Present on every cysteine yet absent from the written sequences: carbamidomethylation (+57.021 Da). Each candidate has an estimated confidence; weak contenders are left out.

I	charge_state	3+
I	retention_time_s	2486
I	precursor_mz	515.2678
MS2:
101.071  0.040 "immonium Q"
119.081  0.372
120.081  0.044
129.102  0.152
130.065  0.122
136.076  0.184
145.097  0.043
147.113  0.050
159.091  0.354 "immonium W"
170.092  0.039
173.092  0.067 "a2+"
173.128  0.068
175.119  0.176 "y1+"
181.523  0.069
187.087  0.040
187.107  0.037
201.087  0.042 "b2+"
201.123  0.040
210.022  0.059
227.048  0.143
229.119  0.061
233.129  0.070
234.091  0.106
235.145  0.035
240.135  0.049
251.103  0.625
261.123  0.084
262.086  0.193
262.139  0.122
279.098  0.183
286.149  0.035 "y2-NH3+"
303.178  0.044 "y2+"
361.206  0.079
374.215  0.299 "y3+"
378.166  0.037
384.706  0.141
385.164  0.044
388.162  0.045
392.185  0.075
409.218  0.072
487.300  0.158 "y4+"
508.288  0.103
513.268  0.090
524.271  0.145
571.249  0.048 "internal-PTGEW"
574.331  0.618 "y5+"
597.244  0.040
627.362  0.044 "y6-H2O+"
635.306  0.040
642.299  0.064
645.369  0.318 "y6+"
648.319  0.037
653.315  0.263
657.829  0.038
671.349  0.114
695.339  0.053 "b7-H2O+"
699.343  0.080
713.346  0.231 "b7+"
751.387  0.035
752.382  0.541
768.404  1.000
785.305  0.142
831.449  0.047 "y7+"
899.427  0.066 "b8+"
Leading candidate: AEKPTGEWASLAQR (prob. 99%)
Chemical formula: C67H106N20O22
Precursor mass error: +1.6 ppm
Bond coverage: 8 of 13
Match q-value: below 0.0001
Taxon: Toxoplasma gondii
Measured neutral mass: 1542.782 Da
Apparently also in the isolation window: DYVEYVDK (2+), giving 147.113 is y1+, 262.139 is y2+, 279.098 is b2+, 361.206 is y3+, 378.166 is b3+, 524.271 is y4+, 653.315 is y5+, 752.382 is y6+

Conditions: Source organism: Toxoplasma gondii ME49. Sample details: strain: ME49; extract: in-gel tryptic digest. Digested with trypsin. Acquired on Orbitrap Eclipse.